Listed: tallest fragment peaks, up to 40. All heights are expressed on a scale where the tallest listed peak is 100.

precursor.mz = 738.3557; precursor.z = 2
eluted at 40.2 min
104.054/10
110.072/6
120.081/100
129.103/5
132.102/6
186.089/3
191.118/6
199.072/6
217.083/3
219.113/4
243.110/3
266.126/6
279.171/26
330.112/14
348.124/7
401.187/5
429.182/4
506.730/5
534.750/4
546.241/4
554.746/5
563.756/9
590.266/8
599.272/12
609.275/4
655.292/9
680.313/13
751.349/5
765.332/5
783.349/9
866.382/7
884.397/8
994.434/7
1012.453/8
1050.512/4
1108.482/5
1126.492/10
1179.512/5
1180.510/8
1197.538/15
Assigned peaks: 132.102 y1+ +L | 279.171 y2+ +F | 217.083 b2+ +ES | 348.124 b3+ +M | 655.292 b6+ +VAH | 783.349 b7+ +Q | 884.397 b8+ +T | 1012.453 b9+ +Q | 506.730 b9++ | 1126.492 b10+ +N | 563.756 b10++ | 1197.538 b11+ +A | 599.272 b11++ | 199.072 b2-H2O+ | 330.112 b3-H2O+ | 429.182 b4-H2O+ | 765.332 b7-H2O+ | 866.382 b8-H2O+ | 1108.482 b10-H2O+ | 554.746 b10-H2O++ | 1180.510 b11-NH3+ | 590.266 b11-H2O++ | 186.089 int NA | 191.118 int AF-CO | 219.113 int AF | 243.110 int QN | 266.126 int HQ | 104.054 immonium M | 110.072 immonium H | 120.081 immonium F
Peptide matches:
1) ESMVAHQTQNAFL - firm
Elemental formula: C63H98N18O21S | Theoretical neutral mass: 1474.6875 Da | Error: +6.4 ppm | Share of listed intensity explained: 85% | From protein: PH domain-containing protein DDB_G0275795 (DDB_G0275795, Q1ZXL0) | Position in protein: 679-691 | Measured neutral mass: 1474.697 Da | Cleavage: one end was not made by the enzyme | Residues the ladder does not order: E1-S2, V4-H6

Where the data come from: organism=Dictyostelium discoideum. The enzyme used for digestion was trypsin. Recorded with HCD fragmentation (instrument: Q Exactive).